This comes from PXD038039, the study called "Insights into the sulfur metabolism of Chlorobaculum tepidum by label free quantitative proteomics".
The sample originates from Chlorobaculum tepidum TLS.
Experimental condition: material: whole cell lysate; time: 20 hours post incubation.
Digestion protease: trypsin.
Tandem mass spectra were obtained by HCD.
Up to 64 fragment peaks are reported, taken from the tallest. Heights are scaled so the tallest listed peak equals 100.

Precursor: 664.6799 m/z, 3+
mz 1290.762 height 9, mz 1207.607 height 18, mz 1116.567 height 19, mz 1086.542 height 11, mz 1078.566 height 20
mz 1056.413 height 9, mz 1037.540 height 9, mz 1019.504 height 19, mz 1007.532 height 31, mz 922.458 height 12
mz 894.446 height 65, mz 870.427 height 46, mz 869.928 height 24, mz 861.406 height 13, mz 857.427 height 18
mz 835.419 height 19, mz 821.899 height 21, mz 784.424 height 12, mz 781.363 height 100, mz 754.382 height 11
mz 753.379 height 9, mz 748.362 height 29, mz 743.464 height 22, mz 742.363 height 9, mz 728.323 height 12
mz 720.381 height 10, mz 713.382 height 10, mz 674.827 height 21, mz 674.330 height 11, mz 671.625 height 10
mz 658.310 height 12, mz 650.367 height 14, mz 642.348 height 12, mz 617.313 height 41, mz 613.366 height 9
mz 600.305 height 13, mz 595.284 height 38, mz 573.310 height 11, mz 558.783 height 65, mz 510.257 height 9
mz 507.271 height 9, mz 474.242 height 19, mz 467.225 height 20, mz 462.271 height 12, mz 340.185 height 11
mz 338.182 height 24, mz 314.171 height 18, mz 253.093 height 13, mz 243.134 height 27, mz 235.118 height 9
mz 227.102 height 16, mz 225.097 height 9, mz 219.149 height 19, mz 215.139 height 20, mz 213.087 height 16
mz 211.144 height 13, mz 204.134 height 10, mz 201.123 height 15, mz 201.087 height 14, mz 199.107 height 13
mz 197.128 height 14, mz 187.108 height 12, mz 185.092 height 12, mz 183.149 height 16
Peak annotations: y(2) +YR at 338.182 | y(3) +E at 467.225 | y(4) +Q at 595.284 | y(5) +W at 781.363 | y(6) +L at 894.446 | y(7) +L at 1007.532 | y(8) +A at 1078.566 | y(9) +E at 1207.607 | b(2) +IE at 243.134 | b(3) +A at 314.171 | b(7) at 642.348 | b(8) +A at 713.382 | b(9) +A at 784.424 | a(2) at 215.139
Leading candidate: IEAVTGAAAEALLWQEYR isolated at M+1 (90%)
Observed mass: 1991.018 Da (M+1 peak)